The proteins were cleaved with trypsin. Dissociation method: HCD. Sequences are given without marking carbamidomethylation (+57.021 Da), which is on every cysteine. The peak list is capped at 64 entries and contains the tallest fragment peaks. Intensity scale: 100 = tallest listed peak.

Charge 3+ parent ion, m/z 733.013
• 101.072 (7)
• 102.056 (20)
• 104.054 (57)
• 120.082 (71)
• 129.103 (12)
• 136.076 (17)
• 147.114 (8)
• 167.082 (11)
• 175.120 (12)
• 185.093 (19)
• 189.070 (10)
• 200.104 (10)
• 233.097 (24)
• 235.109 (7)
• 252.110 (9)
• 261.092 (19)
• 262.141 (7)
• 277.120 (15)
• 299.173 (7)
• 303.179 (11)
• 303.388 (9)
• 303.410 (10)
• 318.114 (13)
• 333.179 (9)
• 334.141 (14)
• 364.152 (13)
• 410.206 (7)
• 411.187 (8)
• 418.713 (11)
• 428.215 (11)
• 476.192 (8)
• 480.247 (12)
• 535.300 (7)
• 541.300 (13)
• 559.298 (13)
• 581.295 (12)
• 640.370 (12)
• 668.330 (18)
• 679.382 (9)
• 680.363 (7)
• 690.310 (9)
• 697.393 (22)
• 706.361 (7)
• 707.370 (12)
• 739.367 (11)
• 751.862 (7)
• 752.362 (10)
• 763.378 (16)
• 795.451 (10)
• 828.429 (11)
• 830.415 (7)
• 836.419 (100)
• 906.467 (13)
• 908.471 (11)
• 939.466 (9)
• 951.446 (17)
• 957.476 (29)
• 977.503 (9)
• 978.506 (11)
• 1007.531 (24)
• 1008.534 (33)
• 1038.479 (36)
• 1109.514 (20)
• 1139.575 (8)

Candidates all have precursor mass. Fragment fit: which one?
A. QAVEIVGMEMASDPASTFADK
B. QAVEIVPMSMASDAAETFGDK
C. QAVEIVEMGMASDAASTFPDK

Candidate A. How many b and y ions does each candidate match? 20 for A, 7 for B and 13 for C.

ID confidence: 0.99
Annotated peaks:
* 147.114 = y1
* 262.141 = y2
* 333.179 = y3
* 480.247 = y4
* 581.295 = y5
* 668.330 = y6
* 739.367 = y7
* 836.419 = y8
* 418.713 = y8^2
* 951.446 = y9
* 1038.479 = y10
* 1109.514 = y11
* 200.104 = b2
* 299.173 = b3
* 428.215 = b4
* 541.300 = b5
* 640.370 = b6
* 697.393 = b7
* 828.429 = b8
* 957.476 = b9
* 129.103 = y1-H2O
* 410.206 = b4-H2O
* 411.187 = b4-NH3
* 679.382 = b7-H2O
* 680.363 = b7-NH3
* 939.466 = b9-H2O
* 101.072 = a1
* 189.070 = internal-GM
* 233.097 = internal-ME-CO
* 261.092 = internal-ME
* 318.114 = internal-GME
* 334.141 = internal-FAD
* 102.056 = imm E
* 104.054 = imm M
* 120.082 = imm F